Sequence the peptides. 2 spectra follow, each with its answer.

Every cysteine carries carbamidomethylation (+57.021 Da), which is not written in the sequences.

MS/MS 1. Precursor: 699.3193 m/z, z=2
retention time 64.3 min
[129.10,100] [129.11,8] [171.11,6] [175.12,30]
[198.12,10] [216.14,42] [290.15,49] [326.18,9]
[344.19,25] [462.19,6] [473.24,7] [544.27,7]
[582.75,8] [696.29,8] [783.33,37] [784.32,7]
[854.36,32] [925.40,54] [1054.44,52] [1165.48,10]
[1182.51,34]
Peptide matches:
1. SKQEAASSFGDDR, probability 0.99
Formula: C56H88N18O24
Error: +1.5 ppm
Matched intensity: 78%
Measured neutral mass: 1396.624 Da
Order not fixed by the main ion series: S1-K2, S8-F9, G10-D11
Assignments:
y9+ 925.40
y10+ 1054.44
y2+ 290.15
b2+ 216.14
y7+ 783.33
y11+ 1182.51
y8+ 854.36
y1+ 175.12
b3+ 344.19
y11-NH3+ 1165.48
b2-H2O+ 198.12
b3-H2O+ 326.18
y11-H2O++ 582.75
y6+ 696.29
b5+ 544.27
b4+ 473.24
y4+ 462.19

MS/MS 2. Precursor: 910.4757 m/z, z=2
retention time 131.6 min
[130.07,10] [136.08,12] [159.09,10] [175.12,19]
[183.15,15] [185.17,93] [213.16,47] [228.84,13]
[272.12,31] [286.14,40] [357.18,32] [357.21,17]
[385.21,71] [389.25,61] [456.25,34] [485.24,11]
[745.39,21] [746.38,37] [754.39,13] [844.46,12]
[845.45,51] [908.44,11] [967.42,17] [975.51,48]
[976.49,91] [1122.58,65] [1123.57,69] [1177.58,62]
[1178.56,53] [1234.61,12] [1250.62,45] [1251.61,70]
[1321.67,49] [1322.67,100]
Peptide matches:
1. IVGDLAQFMVQNN(deam)LTR, probability 0.90
2. IVGDLAQFMVQN(deam)NLTR, probability 0.05
Formula: C79H130N22O25S
Error: +3.9 ppm
Matched intensity: 67%
Measured neutral mass: 1818.937 Da
Order not fixed by the main ion series: I1-V2, G3-D4, Q11-N13, L14-T15
Assignments, taking the likeliest candidate:
y11+ 1322.67
a2+ 185.17
y8+ 976.49
b4+ 385.21
y10+ 1251.61
y9+ 1123.57
y3+ 389.25
y7+ 845.45
b9+ 975.51
b2+ 213.16
GDL internal 286.14
y6+ 746.38
GDLA internal 357.18
VGD internal 272.12
y1+ 175.12
a4+ 357.21
b8+ 844.46
y10-NH3+ 1234.61

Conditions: Taxon: Caenorhabditis elegans. The study asks how C. elegans encodes a learned salt concentration, and seeks neuronal targets of the kinase PKC-1. Neuron-specific proteins were biotinylated by pan-neuronal TurboID and enriched with streptavidin. Total and phosphopeptide profiles were then compared between pkc-1 loss-of-function mutants and worms expressing gain-of-function pkc-1 pan-neuronally, in triplicate. Peptides were generated by digestion with trypsin. The peptide ions were fragmented by HCD; the mass spectrometer was Q Exactive HF.